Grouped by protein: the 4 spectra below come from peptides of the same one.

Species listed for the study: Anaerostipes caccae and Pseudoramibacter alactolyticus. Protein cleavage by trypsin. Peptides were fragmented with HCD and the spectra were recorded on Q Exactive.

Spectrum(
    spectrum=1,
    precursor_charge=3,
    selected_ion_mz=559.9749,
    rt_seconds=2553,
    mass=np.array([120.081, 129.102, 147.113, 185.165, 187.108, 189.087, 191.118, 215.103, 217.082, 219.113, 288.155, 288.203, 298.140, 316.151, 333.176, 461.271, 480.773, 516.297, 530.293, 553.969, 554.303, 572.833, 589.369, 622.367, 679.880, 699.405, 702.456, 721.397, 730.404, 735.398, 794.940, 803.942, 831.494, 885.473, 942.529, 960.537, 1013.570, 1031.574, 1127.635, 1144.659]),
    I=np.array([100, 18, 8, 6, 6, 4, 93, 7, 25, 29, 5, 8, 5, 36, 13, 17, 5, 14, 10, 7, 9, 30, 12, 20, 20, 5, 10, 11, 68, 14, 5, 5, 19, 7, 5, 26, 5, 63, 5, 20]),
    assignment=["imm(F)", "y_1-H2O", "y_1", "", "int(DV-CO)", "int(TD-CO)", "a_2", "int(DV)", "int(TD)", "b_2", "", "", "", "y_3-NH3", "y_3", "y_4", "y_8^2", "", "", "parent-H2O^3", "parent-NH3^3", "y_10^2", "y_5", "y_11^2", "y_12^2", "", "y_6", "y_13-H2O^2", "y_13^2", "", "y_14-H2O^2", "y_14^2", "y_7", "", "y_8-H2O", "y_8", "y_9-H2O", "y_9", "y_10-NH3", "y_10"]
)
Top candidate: AFTDVIAEELKKGEK
Reliability: near certain

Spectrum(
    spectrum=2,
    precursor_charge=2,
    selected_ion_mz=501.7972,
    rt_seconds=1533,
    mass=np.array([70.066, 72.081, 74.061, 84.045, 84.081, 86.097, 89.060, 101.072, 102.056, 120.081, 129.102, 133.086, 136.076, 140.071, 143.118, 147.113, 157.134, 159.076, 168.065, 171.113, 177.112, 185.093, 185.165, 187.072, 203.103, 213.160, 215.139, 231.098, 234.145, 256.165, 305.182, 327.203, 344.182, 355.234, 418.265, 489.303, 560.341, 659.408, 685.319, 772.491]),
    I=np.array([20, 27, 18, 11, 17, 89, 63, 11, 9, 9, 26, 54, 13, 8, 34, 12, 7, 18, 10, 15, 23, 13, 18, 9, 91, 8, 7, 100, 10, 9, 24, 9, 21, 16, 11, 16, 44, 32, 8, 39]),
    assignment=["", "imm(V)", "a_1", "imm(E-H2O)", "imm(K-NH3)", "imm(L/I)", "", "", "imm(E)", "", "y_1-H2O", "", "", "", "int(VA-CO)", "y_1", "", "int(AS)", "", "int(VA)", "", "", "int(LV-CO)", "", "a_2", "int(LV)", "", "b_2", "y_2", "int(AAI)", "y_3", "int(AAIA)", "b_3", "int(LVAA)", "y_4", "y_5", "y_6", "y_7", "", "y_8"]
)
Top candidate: TELVAAIASK
Reliability: near certain

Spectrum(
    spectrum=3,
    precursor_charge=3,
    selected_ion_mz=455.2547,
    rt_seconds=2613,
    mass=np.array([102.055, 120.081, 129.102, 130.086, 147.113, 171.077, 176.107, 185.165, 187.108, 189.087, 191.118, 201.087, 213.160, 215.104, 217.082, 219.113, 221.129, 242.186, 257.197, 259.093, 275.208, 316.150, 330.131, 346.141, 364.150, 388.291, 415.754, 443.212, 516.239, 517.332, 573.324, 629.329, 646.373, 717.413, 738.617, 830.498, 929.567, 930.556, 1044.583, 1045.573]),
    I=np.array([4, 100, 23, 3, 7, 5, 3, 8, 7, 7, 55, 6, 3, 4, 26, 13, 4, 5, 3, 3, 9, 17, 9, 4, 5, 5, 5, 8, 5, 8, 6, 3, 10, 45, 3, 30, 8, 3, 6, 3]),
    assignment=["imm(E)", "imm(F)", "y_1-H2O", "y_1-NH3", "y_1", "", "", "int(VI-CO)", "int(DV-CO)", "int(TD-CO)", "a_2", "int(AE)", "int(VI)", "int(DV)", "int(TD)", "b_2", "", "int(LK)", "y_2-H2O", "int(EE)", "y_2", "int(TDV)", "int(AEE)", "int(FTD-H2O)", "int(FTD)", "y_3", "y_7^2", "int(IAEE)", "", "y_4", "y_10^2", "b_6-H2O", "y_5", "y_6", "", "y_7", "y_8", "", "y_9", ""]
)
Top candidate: AFTDVIAEELKK
Reliability: near certain

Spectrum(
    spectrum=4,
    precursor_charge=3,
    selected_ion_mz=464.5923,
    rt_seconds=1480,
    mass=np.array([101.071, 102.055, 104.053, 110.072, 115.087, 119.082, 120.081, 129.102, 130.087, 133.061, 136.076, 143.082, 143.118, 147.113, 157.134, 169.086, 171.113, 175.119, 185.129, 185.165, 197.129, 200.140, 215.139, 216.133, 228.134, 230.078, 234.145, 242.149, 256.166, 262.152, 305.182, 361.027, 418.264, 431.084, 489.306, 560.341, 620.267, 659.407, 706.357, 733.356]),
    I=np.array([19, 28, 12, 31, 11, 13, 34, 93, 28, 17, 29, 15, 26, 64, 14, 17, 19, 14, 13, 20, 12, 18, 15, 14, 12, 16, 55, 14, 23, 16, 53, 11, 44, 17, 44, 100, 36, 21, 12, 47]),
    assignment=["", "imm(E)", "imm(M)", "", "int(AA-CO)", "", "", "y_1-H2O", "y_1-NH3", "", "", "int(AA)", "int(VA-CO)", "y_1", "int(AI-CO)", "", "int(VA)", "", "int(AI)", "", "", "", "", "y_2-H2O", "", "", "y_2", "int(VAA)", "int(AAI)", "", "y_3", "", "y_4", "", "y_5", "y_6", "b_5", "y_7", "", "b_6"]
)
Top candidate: M[Oxidation]NKTELVAAIASK
Reliability: near certain

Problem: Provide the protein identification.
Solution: DNA-binding protein HU (hup, B0MEU3, Anaerostipes caccae).

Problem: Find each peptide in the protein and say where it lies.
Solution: MNKTELVAAIASK (1-13), TELVAAIASK (4-13), AFTDVIAEELKK (27-38), AFTDVIAEELKKGEK (27-41).

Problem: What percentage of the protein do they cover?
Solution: A total of 28 of 92 residues (30%).